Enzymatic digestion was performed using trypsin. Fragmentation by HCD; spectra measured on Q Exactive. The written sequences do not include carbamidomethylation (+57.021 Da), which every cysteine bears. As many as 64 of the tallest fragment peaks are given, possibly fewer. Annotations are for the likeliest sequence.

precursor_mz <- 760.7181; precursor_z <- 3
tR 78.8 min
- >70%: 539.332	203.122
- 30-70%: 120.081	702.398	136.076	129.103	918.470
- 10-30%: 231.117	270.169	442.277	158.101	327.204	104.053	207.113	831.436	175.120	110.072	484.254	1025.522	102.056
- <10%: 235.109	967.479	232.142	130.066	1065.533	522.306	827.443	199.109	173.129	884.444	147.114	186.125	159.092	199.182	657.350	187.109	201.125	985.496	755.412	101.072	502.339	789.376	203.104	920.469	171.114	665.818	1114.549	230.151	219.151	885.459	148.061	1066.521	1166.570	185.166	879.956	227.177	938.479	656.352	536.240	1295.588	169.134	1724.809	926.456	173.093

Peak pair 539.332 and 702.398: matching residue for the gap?
Gap: 163.066 | Match: tyrosine (Y) | Residue mass: 163.063

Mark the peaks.
- 175.120: y1
- 232.142: y2
- 442.277: y4
- 539.332: y5
- 270.169: y5++
- 702.398: y6
- 831.436: y7
- 918.470: y8
- 1065.533: y9
- 1025.522: y18++
- 231.117: b2
- 522.306: y5-NH3
- 484.254: b9-H2O++
- 1724.809: b15-NH3
- 203.122: a2
- 171.114: internal LG
- 173.129: internal TV-CO
- 199.109: internal PT
- 201.125: internal TV
- 207.113: internal FS-CO
- 230.151: internal TK
- 235.109: internal FS
- 327.204: internal PTK
- 102.056: imm(E)
- 104.053: imm(M)
- 120.081: imm(F)
- 136.076: imm(Y)

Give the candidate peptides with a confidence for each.
#1 MVPTKPMTVETFSEYPPLGR, 0.99

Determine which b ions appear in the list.
b2.

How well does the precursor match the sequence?
By calculation the m/z is 760.7183, which means an error of -0.2 ppm.

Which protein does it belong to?
Elongation factor 1-alpha (AXG93_1129s1210, A0A176W2S8), residues 392 to 411 (other genes whose proteins hold it: 1).

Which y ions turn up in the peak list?
y1, y2, y4, y5, y6, y7, y8, y9 and y18.